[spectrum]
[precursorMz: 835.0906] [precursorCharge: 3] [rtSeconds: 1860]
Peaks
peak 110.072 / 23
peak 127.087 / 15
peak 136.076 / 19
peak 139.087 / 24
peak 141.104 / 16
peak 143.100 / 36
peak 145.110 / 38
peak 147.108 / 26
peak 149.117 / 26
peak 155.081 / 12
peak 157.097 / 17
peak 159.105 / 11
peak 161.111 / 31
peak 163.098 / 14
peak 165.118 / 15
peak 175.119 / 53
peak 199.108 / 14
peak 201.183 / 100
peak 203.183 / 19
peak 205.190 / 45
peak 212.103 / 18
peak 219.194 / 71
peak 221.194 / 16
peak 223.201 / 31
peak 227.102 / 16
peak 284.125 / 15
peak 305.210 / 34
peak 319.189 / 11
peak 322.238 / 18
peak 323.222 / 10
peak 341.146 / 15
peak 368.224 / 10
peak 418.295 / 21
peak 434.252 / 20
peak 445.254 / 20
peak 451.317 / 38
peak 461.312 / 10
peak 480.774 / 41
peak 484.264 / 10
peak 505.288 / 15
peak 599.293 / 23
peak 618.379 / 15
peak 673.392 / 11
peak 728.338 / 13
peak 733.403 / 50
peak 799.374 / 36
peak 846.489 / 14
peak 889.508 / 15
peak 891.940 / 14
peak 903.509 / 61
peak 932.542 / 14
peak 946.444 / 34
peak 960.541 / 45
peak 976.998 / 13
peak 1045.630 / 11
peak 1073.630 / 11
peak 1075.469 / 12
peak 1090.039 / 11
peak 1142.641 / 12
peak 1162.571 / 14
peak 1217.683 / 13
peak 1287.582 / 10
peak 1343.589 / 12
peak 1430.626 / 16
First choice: [iTRAQ8plex]-RDELAAISGPNEFAEFYNR
Conf.: 99%
PTMs: an iTRAQ 8-plex tag on the N-terminus
Theoretical neutral mass: 2502.2446 Da
Bonds covered: 12 of 18
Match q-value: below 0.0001
Protein: Splicing factor 3a, subunit 3 (A0A3Q1G3E8)
Residues: 69-87
Species: Acanthochromis polyacanthus
Neutral mass: 2502.250 Da
Interpreted peaks: imm(Y) (136.076), y1 (175.119), cleaved tag (305.210), int(PNE) (341.146), b5²⁺ (445.254), b1 (461.312), b6²⁺ (480.774), y4 (599.293), y5 (728.338), y6 (799.374), b5 (889.508), a6 (932.542), y7 (946.444), b6 (960.541), a7 (1045.630), b7 (1073.630), y8 (1075.469), b8-H2O (1142.641), b9 (1217.683), y11 (1343.589), y12 (1430.626)

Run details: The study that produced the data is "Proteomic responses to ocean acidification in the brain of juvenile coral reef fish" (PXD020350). The sample analysed here came from Acanthochromis polyacanthus. The sample: material: whole brain; time: juvenile, 5 weeks old; extract: protein, tryptic peptides, SCX fractionated; mixed channels: control and elevated CO2 (short-term, long-term, inter-generational) for sensitive and tolerant parental phenotypes. The proteins underwent trypsin digestion. The mass spectrometer used for acquisition was Q Exactive HF.